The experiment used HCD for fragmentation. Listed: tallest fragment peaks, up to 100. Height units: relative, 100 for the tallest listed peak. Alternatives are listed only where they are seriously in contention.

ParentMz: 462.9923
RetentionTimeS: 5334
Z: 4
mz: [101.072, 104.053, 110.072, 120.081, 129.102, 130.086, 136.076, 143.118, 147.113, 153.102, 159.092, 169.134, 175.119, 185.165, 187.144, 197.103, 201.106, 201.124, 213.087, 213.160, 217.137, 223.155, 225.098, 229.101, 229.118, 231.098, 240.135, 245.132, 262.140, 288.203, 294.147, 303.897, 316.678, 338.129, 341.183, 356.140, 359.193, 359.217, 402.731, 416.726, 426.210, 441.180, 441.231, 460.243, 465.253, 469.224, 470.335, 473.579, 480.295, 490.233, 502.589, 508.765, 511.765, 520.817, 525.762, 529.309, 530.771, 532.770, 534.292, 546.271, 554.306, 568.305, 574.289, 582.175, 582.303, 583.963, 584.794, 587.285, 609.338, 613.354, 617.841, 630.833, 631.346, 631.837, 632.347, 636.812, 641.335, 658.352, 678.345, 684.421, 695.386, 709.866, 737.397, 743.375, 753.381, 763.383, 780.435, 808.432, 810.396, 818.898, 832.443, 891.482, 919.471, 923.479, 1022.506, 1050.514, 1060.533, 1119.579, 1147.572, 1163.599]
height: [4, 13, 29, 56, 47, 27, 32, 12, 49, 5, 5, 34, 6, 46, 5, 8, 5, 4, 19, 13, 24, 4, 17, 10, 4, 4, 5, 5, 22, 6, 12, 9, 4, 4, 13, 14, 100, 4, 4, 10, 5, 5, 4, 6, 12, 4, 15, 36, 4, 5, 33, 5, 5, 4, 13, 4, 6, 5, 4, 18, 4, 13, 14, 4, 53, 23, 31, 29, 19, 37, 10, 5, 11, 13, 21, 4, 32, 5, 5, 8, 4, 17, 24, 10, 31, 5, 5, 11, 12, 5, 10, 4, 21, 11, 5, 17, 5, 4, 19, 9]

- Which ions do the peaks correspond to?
  147.113 (y1 +K), 262.140 (y2 +D), 359.193 (y3 +P), 490.233 (y4 +M), 587.285 (y5 +P), 294.147 (y5²⁺), 743.375 (y7 +GV), 584.794 (y11²⁺), 641.335 (y12²⁺ +L), 709.866 (y13²⁺ +H), 473.579 (y13³⁺), 753.381 (y14²⁺ +S), 502.589 (y14³⁺), 818.898 (y15²⁺ +M), 546.271 (y15³⁺), 583.963 (y16³⁺ +L), 213.160 (b2 +VL), 1163.599 (b11), 582.303 (b11²⁺), 631.837 (b12²⁺ +V), 129.102 (y1-H2O), 130.086 (y1-NH3), 341.183 (y3-H2O), 469.224 (y9-H2O²⁺), 185.165 (a2), 197.103 (internal SH-CO), 201.106 (internal PM-CO), 213.087 (internal PD), 217.137 (internal LM-CO), 225.098 (internal SH), 229.101 (internal PM), 245.132 (internal LM), 338.129 (internal MSH-H2O), 356.140 (internal MSH), 426.210 (internal GRPD), 441.180 (internal PMPD), 104.053 (imm(M)), 110.072 (imm(H))

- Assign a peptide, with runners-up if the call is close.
  VLMSHLGRPDGVPMPDK - almost certain, 99%

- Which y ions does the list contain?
  y1, y2, y3, y4, y5, y7, y11, y12, y13, y14, y15 and y16.

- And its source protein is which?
  Phosphoglycerate kinase 1 (PGK1, P00558), residues 59 to 75; number of other genes with the same peptide: 1.